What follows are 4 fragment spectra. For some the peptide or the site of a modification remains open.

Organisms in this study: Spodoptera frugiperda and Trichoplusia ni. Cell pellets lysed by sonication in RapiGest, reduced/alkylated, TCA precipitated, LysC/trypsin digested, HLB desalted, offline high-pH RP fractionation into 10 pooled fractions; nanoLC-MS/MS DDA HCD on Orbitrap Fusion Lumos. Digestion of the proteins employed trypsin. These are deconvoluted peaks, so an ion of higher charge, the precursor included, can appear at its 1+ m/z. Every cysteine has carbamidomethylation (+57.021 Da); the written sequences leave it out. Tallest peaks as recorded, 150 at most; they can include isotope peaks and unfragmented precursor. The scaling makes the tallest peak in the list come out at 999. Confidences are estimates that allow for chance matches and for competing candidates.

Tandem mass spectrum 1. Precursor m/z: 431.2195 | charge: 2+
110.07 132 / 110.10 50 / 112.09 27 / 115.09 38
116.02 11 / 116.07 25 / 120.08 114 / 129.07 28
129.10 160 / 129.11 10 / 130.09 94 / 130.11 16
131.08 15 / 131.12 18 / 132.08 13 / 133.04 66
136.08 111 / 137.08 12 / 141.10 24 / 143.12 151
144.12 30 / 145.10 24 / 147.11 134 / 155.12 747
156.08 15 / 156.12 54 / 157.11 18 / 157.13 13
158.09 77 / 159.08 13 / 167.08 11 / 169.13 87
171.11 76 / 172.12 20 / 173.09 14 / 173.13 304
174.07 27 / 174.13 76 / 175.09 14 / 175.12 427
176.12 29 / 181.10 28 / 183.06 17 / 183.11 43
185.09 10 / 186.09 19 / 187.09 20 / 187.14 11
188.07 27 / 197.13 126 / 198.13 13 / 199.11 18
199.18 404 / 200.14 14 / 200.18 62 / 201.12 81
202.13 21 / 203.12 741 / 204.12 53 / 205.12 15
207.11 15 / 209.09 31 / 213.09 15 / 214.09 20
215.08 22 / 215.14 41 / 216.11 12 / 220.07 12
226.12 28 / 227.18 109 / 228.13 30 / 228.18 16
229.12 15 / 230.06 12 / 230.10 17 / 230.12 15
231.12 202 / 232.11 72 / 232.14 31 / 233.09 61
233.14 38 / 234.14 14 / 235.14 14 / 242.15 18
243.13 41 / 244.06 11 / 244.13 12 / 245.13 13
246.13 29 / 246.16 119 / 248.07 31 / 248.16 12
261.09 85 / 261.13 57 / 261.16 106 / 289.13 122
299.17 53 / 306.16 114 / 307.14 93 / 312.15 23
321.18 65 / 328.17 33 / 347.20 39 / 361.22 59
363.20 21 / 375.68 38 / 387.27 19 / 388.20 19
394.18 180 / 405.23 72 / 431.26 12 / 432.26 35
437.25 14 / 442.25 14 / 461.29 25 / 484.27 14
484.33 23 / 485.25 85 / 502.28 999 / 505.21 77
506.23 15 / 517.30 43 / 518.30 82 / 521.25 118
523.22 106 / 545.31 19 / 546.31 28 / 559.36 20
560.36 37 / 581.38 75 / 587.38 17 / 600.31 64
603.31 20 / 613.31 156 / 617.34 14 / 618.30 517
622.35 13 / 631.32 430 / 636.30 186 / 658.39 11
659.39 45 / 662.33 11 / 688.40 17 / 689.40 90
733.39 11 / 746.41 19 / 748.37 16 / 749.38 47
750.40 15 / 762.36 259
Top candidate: none found

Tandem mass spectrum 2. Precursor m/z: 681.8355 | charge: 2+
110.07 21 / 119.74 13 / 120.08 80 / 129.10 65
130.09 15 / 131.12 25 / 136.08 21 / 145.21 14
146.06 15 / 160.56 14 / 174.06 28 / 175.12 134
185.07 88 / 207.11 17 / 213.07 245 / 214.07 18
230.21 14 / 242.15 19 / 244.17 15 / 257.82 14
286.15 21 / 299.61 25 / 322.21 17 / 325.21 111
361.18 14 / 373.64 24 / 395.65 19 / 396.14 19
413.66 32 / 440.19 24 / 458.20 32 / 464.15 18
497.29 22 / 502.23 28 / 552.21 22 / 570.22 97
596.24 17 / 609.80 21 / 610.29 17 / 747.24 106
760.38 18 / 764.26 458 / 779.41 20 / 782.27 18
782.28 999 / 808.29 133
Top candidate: not identified

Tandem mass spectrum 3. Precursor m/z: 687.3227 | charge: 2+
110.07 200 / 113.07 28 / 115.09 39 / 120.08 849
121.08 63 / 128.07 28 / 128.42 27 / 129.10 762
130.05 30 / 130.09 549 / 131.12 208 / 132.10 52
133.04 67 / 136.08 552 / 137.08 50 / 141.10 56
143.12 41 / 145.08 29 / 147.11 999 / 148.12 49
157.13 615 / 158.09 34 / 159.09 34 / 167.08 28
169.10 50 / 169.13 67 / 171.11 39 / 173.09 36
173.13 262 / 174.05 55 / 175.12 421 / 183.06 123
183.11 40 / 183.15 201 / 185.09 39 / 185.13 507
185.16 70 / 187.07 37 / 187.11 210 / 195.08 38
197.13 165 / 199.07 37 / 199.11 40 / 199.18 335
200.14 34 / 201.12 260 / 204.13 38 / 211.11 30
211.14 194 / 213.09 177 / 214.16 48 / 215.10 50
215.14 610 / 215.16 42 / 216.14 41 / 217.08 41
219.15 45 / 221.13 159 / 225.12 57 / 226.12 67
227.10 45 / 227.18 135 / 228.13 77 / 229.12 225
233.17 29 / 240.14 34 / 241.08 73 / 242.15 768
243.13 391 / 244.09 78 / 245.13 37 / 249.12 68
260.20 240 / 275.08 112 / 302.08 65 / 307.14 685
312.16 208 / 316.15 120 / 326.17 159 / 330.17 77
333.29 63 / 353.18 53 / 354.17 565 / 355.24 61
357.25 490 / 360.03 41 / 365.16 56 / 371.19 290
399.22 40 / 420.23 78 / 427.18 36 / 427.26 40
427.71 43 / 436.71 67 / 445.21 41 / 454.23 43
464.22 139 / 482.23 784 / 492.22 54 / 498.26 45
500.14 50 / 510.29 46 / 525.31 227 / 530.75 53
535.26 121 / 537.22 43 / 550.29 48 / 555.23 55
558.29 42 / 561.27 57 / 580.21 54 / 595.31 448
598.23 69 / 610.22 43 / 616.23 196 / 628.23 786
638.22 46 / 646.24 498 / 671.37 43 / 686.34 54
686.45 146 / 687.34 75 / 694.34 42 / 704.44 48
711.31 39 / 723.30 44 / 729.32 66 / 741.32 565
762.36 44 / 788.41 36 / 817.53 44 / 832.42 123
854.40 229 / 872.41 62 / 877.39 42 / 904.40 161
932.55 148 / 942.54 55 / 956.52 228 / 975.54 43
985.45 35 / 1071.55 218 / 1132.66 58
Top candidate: unknown

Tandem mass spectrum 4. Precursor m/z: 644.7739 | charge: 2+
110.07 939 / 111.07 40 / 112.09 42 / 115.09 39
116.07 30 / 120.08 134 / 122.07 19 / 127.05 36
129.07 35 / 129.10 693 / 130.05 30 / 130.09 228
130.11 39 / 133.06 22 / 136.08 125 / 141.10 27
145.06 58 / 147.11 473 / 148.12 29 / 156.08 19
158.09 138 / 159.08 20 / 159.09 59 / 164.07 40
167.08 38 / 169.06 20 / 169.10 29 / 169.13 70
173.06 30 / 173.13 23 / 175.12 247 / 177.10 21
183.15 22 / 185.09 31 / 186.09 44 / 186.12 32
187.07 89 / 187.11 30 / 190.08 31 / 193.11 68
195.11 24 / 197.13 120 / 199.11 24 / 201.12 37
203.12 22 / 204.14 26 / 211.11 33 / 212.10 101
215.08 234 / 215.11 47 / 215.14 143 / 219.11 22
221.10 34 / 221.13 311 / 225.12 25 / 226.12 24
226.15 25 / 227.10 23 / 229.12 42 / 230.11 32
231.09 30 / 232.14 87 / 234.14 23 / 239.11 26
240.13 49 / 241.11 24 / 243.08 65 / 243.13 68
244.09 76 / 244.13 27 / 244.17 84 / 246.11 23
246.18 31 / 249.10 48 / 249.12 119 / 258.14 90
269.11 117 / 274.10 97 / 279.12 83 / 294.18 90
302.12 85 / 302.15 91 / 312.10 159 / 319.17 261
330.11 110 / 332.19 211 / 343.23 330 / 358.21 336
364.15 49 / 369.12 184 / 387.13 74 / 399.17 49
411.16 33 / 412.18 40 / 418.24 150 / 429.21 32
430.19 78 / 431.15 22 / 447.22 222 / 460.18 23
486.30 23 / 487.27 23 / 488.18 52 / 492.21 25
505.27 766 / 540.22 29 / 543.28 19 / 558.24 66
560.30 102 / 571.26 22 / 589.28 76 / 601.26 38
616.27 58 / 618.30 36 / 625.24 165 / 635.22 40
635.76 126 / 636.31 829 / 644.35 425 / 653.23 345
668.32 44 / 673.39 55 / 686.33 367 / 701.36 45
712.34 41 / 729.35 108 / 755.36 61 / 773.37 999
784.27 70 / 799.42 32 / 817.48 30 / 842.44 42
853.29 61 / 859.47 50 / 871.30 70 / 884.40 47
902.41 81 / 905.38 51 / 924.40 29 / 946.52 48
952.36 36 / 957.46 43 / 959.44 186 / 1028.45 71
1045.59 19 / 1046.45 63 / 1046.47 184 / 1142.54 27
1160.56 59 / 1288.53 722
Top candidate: no confident match